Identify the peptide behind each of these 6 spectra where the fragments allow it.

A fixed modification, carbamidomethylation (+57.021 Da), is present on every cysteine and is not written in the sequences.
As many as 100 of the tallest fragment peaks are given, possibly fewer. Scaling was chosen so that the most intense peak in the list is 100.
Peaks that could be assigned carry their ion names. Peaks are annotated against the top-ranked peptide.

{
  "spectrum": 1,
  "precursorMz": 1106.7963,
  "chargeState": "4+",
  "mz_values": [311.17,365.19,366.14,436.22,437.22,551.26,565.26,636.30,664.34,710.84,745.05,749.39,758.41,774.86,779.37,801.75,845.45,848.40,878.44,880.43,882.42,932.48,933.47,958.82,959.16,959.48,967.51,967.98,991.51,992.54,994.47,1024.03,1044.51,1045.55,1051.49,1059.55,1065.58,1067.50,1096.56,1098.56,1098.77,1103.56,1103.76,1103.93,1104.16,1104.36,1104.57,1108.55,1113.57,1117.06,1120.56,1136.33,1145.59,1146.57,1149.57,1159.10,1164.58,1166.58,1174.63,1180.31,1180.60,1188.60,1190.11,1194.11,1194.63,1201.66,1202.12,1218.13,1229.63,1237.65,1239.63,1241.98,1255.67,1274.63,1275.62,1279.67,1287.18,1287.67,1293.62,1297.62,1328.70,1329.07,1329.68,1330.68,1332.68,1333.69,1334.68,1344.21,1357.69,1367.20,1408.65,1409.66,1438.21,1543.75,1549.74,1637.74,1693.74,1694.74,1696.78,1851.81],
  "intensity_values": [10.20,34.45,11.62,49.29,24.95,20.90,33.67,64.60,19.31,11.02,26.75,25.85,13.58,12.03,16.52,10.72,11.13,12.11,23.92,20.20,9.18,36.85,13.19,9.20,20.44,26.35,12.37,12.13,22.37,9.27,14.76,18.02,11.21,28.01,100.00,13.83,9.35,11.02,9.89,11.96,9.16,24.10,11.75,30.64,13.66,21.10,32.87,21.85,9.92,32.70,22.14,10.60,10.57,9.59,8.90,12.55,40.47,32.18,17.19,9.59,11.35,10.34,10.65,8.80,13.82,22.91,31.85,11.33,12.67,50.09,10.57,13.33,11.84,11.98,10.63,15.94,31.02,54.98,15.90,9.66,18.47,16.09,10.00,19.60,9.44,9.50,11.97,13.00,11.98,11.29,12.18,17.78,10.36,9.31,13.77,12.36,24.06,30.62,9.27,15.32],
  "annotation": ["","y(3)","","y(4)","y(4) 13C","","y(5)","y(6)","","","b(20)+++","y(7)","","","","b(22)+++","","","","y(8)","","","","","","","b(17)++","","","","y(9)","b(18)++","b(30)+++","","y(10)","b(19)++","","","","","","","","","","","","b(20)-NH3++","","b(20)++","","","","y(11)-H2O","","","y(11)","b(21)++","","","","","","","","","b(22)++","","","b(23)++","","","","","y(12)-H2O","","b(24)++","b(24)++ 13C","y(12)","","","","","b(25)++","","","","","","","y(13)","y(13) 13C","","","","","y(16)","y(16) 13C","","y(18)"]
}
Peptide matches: {"ALVTELKKM[Oxidation]SKEVEDSELADVAAVSAGNNDEIGNMIAEAMSK": "very strong, 99%"}

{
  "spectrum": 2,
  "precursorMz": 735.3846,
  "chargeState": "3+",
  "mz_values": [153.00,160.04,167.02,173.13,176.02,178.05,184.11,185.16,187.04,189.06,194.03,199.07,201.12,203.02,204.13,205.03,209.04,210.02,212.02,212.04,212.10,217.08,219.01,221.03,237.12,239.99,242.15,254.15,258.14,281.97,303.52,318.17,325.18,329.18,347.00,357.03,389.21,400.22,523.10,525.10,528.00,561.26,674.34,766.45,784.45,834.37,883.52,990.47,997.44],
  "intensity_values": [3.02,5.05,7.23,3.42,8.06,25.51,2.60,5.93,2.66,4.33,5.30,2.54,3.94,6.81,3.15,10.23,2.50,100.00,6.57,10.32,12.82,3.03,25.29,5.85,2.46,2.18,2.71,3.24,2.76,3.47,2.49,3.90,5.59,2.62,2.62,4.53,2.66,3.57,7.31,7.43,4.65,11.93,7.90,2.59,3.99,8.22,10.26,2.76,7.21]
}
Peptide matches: unidentified

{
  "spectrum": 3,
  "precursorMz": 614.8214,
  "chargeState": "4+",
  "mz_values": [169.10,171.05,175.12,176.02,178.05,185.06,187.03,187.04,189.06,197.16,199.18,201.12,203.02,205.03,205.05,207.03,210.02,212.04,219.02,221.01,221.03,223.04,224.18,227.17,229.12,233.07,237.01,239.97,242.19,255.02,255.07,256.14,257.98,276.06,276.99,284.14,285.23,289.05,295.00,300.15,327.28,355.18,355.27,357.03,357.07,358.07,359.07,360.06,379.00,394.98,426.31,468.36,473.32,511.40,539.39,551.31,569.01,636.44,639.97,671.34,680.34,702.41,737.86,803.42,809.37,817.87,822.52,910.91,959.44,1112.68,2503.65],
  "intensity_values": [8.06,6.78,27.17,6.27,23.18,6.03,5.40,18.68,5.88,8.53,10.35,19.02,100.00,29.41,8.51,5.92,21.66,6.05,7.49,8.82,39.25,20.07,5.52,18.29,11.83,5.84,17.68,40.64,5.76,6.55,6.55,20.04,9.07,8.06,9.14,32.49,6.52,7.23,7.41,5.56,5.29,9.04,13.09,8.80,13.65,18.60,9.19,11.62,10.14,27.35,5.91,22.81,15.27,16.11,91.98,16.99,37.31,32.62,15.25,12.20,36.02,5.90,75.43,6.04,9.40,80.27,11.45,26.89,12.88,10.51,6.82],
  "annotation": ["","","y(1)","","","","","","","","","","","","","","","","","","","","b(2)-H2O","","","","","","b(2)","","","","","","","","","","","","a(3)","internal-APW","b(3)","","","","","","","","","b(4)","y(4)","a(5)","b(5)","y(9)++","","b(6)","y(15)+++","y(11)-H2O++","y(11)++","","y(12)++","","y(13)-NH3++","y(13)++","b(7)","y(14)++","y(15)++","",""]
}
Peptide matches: {"KLILAPWCDEEEVERDVKAR": "very strong, 99%"}

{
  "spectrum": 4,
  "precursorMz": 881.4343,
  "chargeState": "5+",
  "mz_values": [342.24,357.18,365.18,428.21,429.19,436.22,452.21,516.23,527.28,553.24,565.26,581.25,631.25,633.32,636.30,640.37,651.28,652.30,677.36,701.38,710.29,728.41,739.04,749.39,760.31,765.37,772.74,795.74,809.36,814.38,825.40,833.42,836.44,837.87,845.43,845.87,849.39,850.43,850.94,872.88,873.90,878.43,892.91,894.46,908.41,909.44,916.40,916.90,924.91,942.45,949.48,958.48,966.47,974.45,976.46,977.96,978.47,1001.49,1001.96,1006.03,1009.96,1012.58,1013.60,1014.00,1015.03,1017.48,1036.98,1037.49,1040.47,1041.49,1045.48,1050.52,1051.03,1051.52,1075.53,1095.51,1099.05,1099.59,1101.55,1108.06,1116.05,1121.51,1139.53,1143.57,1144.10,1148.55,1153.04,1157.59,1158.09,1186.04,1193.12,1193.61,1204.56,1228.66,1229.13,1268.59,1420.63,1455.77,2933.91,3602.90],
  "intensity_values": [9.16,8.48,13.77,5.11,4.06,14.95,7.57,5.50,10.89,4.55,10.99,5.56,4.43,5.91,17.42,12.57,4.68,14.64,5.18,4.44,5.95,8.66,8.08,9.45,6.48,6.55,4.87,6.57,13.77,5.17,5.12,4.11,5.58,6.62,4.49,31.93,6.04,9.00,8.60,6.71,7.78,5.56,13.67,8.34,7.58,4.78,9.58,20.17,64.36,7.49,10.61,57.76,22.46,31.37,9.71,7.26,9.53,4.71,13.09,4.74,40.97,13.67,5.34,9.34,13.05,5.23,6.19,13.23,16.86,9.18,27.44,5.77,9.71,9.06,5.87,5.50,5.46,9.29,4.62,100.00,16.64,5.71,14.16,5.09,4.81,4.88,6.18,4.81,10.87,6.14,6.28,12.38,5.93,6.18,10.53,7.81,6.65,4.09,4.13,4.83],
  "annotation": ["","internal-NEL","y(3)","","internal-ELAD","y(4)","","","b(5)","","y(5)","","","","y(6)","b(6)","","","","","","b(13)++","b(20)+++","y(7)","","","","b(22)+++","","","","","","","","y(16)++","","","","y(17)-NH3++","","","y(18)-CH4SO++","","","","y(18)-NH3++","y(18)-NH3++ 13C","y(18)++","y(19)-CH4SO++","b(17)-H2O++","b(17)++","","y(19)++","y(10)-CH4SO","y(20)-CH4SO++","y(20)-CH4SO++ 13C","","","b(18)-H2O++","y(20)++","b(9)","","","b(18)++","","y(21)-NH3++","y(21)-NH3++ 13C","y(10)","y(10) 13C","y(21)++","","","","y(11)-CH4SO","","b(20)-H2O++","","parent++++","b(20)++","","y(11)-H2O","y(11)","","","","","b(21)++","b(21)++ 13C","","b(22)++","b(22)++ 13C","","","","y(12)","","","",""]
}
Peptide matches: {"ALVNELKLMSKEVEDSELADVAAVSAGNNHEVGSM[Oxidation]IAEAMSK": "very strong, 98%"}

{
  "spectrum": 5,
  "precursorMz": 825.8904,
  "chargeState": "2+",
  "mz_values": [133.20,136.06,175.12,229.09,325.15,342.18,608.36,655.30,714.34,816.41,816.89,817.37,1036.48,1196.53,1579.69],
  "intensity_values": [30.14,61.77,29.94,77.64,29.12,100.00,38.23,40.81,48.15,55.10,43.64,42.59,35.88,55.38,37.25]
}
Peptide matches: unidentified

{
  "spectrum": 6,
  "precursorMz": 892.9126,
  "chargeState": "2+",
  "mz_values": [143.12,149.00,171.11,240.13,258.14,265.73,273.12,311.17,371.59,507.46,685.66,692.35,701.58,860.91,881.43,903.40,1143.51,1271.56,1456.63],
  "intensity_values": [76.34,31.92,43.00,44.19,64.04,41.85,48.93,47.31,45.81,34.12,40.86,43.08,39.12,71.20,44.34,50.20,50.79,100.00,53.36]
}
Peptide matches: no reliable match

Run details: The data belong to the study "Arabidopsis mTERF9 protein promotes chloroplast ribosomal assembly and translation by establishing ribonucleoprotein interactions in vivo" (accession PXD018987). The origin of the sample is Arabidopsis thaliana. Measurements were performed with Q Exactive as the instrument.